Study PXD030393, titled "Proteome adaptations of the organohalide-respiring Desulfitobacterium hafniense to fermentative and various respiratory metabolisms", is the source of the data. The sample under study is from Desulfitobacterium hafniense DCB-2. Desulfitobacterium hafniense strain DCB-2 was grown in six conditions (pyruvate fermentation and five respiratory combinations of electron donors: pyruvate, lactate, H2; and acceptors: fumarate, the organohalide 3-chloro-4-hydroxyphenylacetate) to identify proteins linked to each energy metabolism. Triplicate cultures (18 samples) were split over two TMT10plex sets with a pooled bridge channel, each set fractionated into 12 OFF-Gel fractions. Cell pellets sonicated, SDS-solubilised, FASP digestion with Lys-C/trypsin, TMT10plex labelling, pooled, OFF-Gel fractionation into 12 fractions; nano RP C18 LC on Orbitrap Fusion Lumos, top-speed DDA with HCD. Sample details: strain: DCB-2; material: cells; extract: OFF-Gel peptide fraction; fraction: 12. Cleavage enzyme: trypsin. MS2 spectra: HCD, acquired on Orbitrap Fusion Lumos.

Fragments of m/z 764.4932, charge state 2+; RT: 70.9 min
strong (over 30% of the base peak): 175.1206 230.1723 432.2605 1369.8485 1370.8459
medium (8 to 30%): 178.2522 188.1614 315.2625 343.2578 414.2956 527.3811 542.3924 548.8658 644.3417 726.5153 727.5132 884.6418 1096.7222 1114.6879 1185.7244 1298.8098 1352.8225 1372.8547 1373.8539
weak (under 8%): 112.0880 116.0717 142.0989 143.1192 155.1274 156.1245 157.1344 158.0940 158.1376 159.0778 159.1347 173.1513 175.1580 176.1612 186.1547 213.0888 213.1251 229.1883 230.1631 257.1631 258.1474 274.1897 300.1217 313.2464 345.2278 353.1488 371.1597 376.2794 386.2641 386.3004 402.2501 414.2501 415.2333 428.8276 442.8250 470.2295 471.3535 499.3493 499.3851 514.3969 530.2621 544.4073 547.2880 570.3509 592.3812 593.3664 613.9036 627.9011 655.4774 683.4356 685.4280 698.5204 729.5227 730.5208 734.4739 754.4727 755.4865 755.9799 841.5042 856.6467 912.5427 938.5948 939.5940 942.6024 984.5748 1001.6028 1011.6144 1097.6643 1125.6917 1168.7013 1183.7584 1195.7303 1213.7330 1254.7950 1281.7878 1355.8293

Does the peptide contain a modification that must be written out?
Yes, specifically a TMT 6/10/11-plex tag on the N-terminus and a TMT 6/10/11-plex tag on K4.

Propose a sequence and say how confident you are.
[+229.1629]-IALK[+229.1629]PDSAVR
Confidence: near certain

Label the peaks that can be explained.
175.1206 is y1+, 274.1897 is y2+, 345.2278 is y3+, 432.2605 is y4+, 547.2880 is y5+, 644.3417 is y6+, 1001.6028 is y7+, 1114.6879 is y8+, 1185.7244 is y9+, 593.3664 is y9++, 343.2578 is b1+, 414.2956 is b2+, 527.3811 is b3+, 884.6418 is b4+, 1096.7222 is b6+, 548.8658 is b6++, 1183.7584 is b7+, 592.3812 is b7++, 1254.7950 is b8+, 627.9011 is b8++, 158.0940 is y1-NH3+, 257.1631 is y2-NH3+, 414.2501 is y4-H2O+, 415.2333 is y4-NH3+, 530.2621 is y5-NH3+, 984.5748 is y7-NH3+, 1097.6643 is y8-NH3+, 1168.7013 is y9-NH3+, 315.2625 is a1+, 386.3004 is a2+, 499.3851 is a3+, 856.6467 is a4+, 755.4865 is precursor-H2O++, 755.9799 is precursor-NH3++, 159.0778 is int SA, 213.0888 is int PD, 258.1474 is int SAV, 300.1217 is int PDS, 371.1597 is int PDSA, 470.2295 is int PDSAV, 471.3535 is int LK[+229.1629], 542.3924 is int ALK[+229.1629], 570.3509 is int K[+229.1629]PD, 683.4356 is int LK[+229.1629]PD, 112.0880 is imm. R-NH3, 230.1723 is whole tag

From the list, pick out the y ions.
y1, y2, y3, y4, y5, y6, y7, y8 and y9.

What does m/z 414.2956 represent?
mz=414.2956; ion=b2+; description=the first 2 residues (IA), charge 1+

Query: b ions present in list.
b1, b2, b3, b4, b6, b7 and b8.

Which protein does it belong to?
UvrABC system protein A (uvrA, B8FYX7), residues 209 to 218.